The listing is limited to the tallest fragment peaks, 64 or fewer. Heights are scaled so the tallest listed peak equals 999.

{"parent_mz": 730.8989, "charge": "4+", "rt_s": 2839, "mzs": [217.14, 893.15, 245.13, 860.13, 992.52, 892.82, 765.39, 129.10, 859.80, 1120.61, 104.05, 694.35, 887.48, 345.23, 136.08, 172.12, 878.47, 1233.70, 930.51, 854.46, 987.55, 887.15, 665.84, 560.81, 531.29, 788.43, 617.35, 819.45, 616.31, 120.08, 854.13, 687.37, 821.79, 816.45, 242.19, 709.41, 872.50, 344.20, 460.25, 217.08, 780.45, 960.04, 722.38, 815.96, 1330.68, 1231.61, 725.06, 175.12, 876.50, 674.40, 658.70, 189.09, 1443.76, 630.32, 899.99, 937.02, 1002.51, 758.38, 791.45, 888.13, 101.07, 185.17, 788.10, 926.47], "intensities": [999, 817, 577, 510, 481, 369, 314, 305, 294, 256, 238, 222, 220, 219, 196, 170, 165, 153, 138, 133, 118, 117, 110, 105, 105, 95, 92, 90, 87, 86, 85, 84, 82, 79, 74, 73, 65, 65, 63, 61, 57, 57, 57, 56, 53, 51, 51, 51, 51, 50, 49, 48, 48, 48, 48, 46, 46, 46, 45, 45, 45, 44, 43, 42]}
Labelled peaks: 175.12 (y1) | 345.23 (y3) | 460.25 (y4) | 531.29 (y5) | 694.35 (y6) | 765.39 (y7) | 878.47 (y8) | 992.52 (y9) | 1120.61 (y10) | 560.81 (y10++) | 1233.70 (y11) | 617.35 (y11++) | 709.41 (y13++) | 819.45 (y15++) | 960.04 (y18++) | 788.10 (y22+++) | 821.79 (y23+++) | 859.80 (y24+++) | 892.82 (y25+++) | 930.51 (y26+++) | 245.13 (b2) | 344.20 (b3) | 1002.51 (b9) | 217.14 (a2) | 189.09 (int. TD-CO) | 217.08 (int. TD) | 242.19 (int. LK) | 104.05 (imm M) | 136.08 (imm Y) | 860.13 (y24+++ isotope) | 893.15 (y25+++ isotope)
Ranking: {"MLVNTTDRAPALGYAILKNLAYADGLR": 0.99}
Mods: none
Elemental formula: C130H214N36O38S
Calculated monoisotopic mass: 2919.5640 Da
Matched intensity: 72%
Backbone bonds with an ion: 18 of 26
Measured neutral mass: 2919.566 Da

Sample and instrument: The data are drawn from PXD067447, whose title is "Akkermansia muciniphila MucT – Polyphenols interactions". Species sampled: Akkermansia muciniphila ATCC BAA-835. Recorded for this sample: strain: MucT (ATCC BAA-835); material: cells; medium: basal medium; treatment: vehicle control; time: 21 h. Proteolysis was carried out with trypsin. Instrument: Orbitrap Exploris 480; fragmentation: HCD.